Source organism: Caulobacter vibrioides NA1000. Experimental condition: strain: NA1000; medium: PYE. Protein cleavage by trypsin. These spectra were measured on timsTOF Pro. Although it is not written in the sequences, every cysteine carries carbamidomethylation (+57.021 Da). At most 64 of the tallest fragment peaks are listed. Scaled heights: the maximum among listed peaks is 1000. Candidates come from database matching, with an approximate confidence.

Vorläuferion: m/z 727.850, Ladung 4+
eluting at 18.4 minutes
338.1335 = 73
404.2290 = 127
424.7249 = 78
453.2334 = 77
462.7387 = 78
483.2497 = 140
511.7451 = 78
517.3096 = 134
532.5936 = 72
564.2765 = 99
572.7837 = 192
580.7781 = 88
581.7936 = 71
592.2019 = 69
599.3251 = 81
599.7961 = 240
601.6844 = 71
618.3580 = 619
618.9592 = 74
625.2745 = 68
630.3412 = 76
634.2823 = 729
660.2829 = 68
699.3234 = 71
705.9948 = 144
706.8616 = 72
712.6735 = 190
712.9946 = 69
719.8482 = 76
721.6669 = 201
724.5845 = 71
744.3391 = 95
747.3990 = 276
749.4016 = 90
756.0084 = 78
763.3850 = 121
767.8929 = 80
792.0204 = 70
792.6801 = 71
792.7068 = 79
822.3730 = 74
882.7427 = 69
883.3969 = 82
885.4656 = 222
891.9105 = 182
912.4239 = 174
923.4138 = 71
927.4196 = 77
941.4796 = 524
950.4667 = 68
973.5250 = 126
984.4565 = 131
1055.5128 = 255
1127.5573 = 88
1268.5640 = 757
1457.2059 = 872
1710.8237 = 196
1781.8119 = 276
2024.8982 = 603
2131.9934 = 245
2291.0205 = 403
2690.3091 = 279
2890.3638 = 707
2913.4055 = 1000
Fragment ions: y6 at 618.3580 | b20 at 2024.8982 | y9 at 941.4796 | b22 at 2291.0205 | y26 at 2690.3091 | y7 at 747.3990 | y21-H2O at 2131.9934 | y12(2+) at 599.7961 | b16 at 1710.8237 | y5 at 517.3096 | b19(2+) at 984.4565 | y4 at 404.2290 | y11(2+) at 564.2765 | y11 at 1127.5573 | y9-NH3(2+) at 462.7387 | b15(3+) at 532.5936
Potential peptides:
1. SMNNVGRPTRPEAANDAAN[Deamidated]GHETLTGAR	outside chance
2. SMNNVGRPTRPEAAN[Deamidated]DAANGHETLTGAR	outside chance
3. SMN[Deamidated]NVGRPTRPEAANDAANGHETLTGAR	outside chance
4. SMNN[Deamidated]VGRPTRPEAANDAANGHETLTGAR	outside chance